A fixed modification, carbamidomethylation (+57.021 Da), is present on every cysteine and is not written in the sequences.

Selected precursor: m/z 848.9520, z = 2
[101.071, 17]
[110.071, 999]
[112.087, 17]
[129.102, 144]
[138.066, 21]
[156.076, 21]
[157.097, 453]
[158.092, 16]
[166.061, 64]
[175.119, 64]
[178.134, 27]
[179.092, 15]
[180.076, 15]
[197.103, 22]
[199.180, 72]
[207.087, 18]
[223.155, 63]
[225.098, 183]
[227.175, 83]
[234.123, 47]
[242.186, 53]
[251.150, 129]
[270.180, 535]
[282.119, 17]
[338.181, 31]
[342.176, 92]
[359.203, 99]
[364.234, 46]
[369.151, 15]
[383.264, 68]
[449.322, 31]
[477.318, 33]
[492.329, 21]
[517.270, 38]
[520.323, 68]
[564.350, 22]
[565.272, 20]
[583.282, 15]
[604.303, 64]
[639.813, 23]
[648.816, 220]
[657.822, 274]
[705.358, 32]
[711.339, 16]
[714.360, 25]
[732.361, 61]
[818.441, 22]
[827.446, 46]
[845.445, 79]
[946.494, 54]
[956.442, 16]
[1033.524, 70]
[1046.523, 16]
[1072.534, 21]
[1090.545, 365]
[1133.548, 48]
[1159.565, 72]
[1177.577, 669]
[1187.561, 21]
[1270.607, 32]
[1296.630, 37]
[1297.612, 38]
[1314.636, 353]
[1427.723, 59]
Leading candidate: [+43.0058]-LLIHSGSTLQSGTPSR (90%)
Modified residues: carbamylation on the N-terminus; Calculated mass: 1695.8904 Da; Precursor mass error: -0.6 ppm; Intensity explained: 91%; Cleavages seen: 13 of 15; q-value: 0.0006; Protein: Ig-like domain-containing protein (ENSRNOG00000065855, A0A0G2JW41); Precursor neutral mass: 1695.889 Da; Order taken from the database: G12-T13, P14-S15
Fragment ions:
| m/z | ion |
|---|---|
| 175.119 | y1 |
| 359.203 | y3 |
| 517.270 | y5 |
| 604.303 | y6 |
| 732.361 | y7 |
| 845.445 | y8 |
| 946.494 | y9 |
| 1033.524 | y10 |
| 1090.545 | y11 |
| 1177.577 | y12 |
| 1314.636 | y13 |
| 657.822 | y13^2 |
| 1427.723 | y14 |
| 714.360 | y14^2 |
| 157.097 | b1 |
| 270.180 | b2 |
| 383.264 | b3 |
| 520.323 | b4 |
| 158.092 | y1-17 |
| 342.176 | y3-17 |
| 1072.534 | y11-18 |
| 1159.565 | y12-18 |
| 1296.630 | y13-18 |
| 1297.612 | y13-17 |
| 648.816 | y13-18^2 |
| 705.358 | y14-18^2 |
| 129.102 | a1 |
| 242.186 | a2 |
| 492.329 | a4 |
| 197.103 | internal-HS-28 |
| 199.180 | internal-LI-28 |
| 207.087 | internal-HS-18 |
| 223.155 | internal-IH-28 |
| 225.098 | internal-HS |
| 227.175 | internal-LI |
| 251.150 | internal-IH |
| 282.119 | internal-HSG |
| 338.181 | internal-IHS |
| 364.234 | internal-LIH |
| 369.151 | internal-HSGS |
| 101.071 | Imm-Q |
| 110.071 | Imm-H |
| 112.087 | Imm-R-17 |

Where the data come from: The biological material was derived from Rattus norvegicus. The sample: method: nanoLC-MS/MS, data-dependent acquisition, label-free. Digested with trypsin.